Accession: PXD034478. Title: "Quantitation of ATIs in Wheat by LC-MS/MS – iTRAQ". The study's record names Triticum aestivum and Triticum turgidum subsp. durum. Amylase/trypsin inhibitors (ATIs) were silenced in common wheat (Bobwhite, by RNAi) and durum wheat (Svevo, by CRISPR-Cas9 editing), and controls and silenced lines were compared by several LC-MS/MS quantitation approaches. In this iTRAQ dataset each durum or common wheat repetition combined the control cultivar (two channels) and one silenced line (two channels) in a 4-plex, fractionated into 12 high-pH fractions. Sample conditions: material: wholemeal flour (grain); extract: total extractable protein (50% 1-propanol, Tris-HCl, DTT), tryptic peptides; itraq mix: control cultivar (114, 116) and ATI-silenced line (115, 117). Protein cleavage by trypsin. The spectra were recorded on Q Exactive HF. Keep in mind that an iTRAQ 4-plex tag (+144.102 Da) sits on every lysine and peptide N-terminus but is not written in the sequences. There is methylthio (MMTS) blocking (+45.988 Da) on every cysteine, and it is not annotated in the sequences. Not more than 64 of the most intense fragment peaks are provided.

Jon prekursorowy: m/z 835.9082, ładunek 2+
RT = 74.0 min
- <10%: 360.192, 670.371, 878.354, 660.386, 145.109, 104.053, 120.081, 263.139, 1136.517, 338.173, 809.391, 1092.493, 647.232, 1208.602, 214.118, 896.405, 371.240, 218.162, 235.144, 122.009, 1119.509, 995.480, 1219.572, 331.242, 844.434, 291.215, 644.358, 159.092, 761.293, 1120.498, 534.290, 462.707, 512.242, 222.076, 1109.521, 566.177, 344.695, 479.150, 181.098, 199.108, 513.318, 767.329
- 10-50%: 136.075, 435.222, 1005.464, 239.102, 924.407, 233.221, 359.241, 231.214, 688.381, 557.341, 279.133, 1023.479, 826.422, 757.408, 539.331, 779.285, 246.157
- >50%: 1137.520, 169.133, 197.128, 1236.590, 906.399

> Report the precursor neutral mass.
That works out to 1669.802 Da: (m/z − 1.00728) × 2.

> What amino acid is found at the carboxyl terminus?
Glycine [G].

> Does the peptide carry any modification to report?
Negative.

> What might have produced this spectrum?
TLPTMCSVNVPVYG
Reliability: 0.99

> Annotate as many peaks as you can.
y2 = 239.102, y3 = 338.173, y4 = 435.222, y5 = 534.290, b1 = 246.157, b2 = 359.241, b4 = 557.341, b5 = 688.381, b7 = 924.407, b8 = 1023.479, b9 = 1137.520, b10 = 1236.590, b4-H2O = 539.331, b5-H2O = 670.371, b7-H2O = 906.399, b8-H2O = 1005.464, b9-H2O = 1119.509, b9-NH3 = 1120.498, b10-NH3 = 1219.572, a1 = 218.162, a2 = 331.242, a5 = 660.386, a8 = 995.480, a9 = 1109.521, a10 = 1208.602, internal VP-CO = 169.133, internal PT-H2O = 181.098, internal VP = 197.128, internal PT = 199.108, internal VN = 214.118, internal VY-CO = 235.144, internal VY = 263.139, internal PVY = 360.192, internal PTMCS = 566.177, immonium M = 104.053, immonium Y = 136.075, whole tag = 145.109

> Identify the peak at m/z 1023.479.
m/z 1023.479, ion b8, the first 8 residues (TLPTMCSV), charge 1+.

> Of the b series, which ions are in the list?
b1, b2, b4, b5, b7, b8, b9 and b10.

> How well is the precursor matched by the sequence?
theoretical_mz=835.9073; error=+1.1 ppm.